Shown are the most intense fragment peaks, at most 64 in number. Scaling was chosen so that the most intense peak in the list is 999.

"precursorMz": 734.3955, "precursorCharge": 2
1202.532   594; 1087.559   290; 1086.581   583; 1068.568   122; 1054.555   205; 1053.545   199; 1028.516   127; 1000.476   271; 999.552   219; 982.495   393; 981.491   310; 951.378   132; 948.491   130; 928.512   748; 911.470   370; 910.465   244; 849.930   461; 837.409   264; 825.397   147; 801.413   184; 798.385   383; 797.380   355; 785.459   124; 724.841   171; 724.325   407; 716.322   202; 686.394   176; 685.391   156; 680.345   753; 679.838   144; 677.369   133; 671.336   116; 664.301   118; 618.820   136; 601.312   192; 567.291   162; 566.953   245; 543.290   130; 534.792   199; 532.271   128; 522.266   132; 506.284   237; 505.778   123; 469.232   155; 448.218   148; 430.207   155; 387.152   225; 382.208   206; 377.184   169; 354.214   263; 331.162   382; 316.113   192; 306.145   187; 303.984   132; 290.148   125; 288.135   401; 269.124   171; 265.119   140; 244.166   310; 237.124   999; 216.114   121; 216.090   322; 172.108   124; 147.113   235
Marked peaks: 147.11: y1 | 532.27: y4 | 928.51: y8 | 999.55: y9 | 1086.58: y10 | 677.37: y13++ | 269.12: b4 | 382.21: b5 | 469.23: b6 | 911.47: y8-NH3 | 1068.57: y10-H2O | 534.79: y10-H2O++ | 522.27: b7-H2O | 354.21: a5
Top candidate: GGPGLSAPSLVEQQK
ID confidence: 0.99
Alternatives: none
Mass error: +2.4 ppm | Intensity explained: 23% | Bond coverage: 7 of 14 | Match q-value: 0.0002 | Taxon: Bos taurus | Order not shown by the fragments: P3-G4, P8-V11, E12-Q14

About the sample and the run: Species sampled: Bos taurus. Sample details: material: testes parenchyma. Digest: trypsin. The instrument in this experiment was Q Exactive; ions were fragmented by HCD.